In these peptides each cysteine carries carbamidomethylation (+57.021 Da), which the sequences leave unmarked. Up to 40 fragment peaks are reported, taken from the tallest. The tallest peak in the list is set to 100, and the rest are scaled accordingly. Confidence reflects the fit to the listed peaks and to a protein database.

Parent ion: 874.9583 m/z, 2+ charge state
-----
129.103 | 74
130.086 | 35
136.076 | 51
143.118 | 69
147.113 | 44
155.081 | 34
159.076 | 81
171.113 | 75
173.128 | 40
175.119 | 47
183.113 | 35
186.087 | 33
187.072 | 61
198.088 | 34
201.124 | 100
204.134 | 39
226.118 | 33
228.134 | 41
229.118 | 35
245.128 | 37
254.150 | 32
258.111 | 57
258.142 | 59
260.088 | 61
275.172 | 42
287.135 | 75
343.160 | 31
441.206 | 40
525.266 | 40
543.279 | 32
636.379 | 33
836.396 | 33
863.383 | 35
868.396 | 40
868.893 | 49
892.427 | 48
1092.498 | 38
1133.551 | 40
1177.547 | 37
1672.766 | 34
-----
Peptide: GEADALSLDGGLIYVAGK
Conf.: 90%
PTMs: none | Elemental formula: C77H125N19O27 | Intensity explained: 30% | From protein: Lactotransferrin (LTF, A0ABI7ZHK1) | Protein positions: 406-423 | Protein's organism: Felis catus | Precursor neutral mass: 1747.902 Da
Interpreted peaks:
| m/z | ion |
|---|---|
| 159.076 | a2 |
| 129.103 | y1-H2O |
| 187.072 | b2 |
| 258.111 | b3 |
| 136.076 | imm. Y |
| 147.113 | y1 |
| 275.172 | y3 |
| 228.134 | int GGL |
| 204.134 | y2 |
| 130.086 | y1-NH3 |
| 343.160 | int LDGG |

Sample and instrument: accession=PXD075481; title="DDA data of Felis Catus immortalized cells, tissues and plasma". Sample origin: Felis catus. Recorded for this sample: material: brain tissue; health: healthy. Cleavage enzyme: trypsin. Acquisition details: instrument Q Exactive HF, fragmentation HCD.